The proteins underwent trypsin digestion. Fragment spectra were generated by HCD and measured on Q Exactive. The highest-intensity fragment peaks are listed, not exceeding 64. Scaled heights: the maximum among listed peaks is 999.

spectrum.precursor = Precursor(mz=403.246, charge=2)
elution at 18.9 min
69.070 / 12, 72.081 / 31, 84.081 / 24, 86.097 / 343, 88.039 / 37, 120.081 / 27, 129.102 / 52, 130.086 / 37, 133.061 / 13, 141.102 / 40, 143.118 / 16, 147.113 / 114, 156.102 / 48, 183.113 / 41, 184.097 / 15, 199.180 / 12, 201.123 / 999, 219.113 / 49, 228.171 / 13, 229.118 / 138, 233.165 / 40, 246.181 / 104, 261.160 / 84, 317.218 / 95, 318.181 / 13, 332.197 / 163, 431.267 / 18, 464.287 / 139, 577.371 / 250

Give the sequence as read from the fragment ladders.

From precursor m/z 403.246 and charge 2+, the neutral mass comes to 804.477 Da.

y series (read from the C-terminus; start 19.018, water plus a proton):
y1 147.113: +128.095 = K
y2 246.181: +99.068 = V
y3 317.218: +71.037 = A
y4 464.287: +147.069 = F
y5 577.371: +113.084 = L/I
From the last y ion up to MH+: 228.11 = a gap that fits D + L/I, or E + V (order open)

These singly charged ions give only part of the sequence: [228.11 Da]LFAVK. I and L are not distinguished.

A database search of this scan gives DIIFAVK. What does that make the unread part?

DI weighs 228.111, for the gap of 228.11.
Calculated mass 804.475 Da; observed 804.477 Da.

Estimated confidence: 99%
Fragment annotation: 72.081 immonium V | 84.081 immonium K-NH3 | 86.097 immonium L/I | 88.039 a1 | 120.081 immonium F | 129.102 y1-H2O | 130.086 y1-NH3 | 147.113 y1 | 201.123 a2 | 219.113 internal-FA | 228.171 y2-H2O | 229.118 b2 | 233.165 internal-IF-CO | 246.181 y2 | 261.160 internal-IF | 317.218 y3 | 318.181 internal-FAV | 332.197 internal-IFA | 431.267 internal-IFAV | 464.287 y4 | 577.371 y5